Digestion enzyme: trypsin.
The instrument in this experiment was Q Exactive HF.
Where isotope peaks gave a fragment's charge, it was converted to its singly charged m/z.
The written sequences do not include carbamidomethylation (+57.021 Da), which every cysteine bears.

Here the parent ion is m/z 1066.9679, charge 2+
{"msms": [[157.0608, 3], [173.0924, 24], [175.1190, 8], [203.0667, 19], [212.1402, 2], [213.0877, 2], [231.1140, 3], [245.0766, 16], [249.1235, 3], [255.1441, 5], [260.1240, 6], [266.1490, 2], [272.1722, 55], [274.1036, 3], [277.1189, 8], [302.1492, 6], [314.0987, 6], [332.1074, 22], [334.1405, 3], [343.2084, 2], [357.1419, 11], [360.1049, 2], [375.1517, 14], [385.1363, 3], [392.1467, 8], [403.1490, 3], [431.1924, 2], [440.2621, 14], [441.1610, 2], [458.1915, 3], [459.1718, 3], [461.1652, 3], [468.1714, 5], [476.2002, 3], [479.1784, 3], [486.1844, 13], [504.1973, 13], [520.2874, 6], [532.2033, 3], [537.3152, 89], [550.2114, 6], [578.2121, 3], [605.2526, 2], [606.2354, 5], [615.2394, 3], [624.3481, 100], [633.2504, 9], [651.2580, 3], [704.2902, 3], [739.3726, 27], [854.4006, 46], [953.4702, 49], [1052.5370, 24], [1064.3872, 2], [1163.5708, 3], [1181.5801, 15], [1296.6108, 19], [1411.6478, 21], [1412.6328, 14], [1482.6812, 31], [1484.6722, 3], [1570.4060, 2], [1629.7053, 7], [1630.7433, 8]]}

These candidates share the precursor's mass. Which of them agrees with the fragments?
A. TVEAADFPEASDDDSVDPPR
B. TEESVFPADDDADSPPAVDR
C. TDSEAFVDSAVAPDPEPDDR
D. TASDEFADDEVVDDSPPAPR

D, i.e. TASDEFADDEVVDDSPPAPR. Compare the matched b and y ions: 2 for A, 1 for B, 4 for C and 19 for D.

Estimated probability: 0.99
Explained peaks: 624.3481 -> y6 | 537.3152 -> y5 | 272.1722 -> y2 | 953.4702 -> y9 | 854.4006 -> y8 | 1482.6812 -> y14 | 739.3726 -> y7 | 1052.5370 -> y10 | 173.0924 -> b2 | 332.1074 -> internal-SDE | 1411.6478 -> y13 | 1296.6108 -> y12 | 203.0667 -> internal-SD | 245.0766 -> internal-DE | 1181.5801 -> y11 | 440.2621 -> y4 | 375.1517 -> b4 | 486.1844 -> b5-H2O | 504.1973 -> b5 | 357.1419 -> b4-H2O | 633.2504 -> b6-H2O | 175.1190 -> y1 | 392.1467 -> internal-DEF | 277.1189 -> internal-EF | 314.0987 -> internal-SDE-H2O | 520.2874 -> y5-NH3 | 260.1240 -> b3 | 255.1441 -> y2-NH3 | 479.1784 -> internal-SDEF | 651.2580 -> b6 | 459.1718 -> internal-DDEV | 476.2002 -> a5 | 1163.5708 -> y11-H2O | 704.2902 -> b7-H2O | 274.1036 -> internal-ASD | 403.1490 -> internal-ASDE | 334.1405 -> internal-FAD | 249.1235 -> internal-EF-CO | 360.1049 -> internal-DDE | 343.2084 -> y3 | 266.1490 -> internal-PPA